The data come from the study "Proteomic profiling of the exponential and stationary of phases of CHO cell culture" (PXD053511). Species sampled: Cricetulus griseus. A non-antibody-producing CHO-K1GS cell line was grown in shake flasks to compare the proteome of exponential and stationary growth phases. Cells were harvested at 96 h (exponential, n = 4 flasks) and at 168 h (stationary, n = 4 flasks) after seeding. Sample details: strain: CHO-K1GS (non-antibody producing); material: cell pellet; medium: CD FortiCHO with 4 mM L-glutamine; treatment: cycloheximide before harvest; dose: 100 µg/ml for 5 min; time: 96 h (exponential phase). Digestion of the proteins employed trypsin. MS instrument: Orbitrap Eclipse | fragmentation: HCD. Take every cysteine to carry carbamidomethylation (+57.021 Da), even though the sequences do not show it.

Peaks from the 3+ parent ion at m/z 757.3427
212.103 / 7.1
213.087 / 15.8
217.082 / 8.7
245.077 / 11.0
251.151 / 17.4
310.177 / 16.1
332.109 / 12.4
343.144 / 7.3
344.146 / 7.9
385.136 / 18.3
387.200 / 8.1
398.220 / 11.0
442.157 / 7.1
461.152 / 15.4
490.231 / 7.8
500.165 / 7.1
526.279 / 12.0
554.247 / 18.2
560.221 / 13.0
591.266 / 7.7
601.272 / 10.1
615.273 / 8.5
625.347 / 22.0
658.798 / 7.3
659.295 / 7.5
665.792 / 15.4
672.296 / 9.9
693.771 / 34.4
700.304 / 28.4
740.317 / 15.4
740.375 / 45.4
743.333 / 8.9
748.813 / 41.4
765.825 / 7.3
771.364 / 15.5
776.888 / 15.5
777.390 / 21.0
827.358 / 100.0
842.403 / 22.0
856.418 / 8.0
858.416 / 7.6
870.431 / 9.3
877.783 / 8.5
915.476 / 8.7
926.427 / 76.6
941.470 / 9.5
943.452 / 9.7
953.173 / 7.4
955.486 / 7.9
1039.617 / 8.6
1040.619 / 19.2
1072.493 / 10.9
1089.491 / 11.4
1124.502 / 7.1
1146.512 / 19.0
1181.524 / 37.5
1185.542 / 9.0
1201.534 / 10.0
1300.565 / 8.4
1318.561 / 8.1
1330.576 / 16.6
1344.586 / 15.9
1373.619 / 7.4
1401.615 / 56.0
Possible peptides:
  LHFGAVDPDGDGYVSWDEYK	99%
Mods: none; Chemical formula: C104H140N24O34; Monoisotopic mass: 2268.9964 Da; Precursor mass error: +4.4 ppm; Intensity explained: 46%; Bonds covered: 12 of 19; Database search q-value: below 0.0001; Order not fixed by the main ion series: L1-H2, G4-A5, P8-D9, G10-D11, S15-W16, D17-E18, Y19-K20
Peak annotations: 213.087 int. DP, 217.082 int. DE-CO, 245.077 int. DE, 251.151 b2, 310.177 y2, 385.136 int. DPDG, 398.220 b3, 442.157 int. PDGDG, 526.279 b5, 554.247 y4, 591.266 b12^2, 625.347 b6, 740.375 b7, 765.825 y13^2, 827.358 y6, 926.427 y7, 1089.491 y8, 1124.502 b11, 1146.512 y9, 1181.524 b12, 1318.561 y11, 1344.586 b13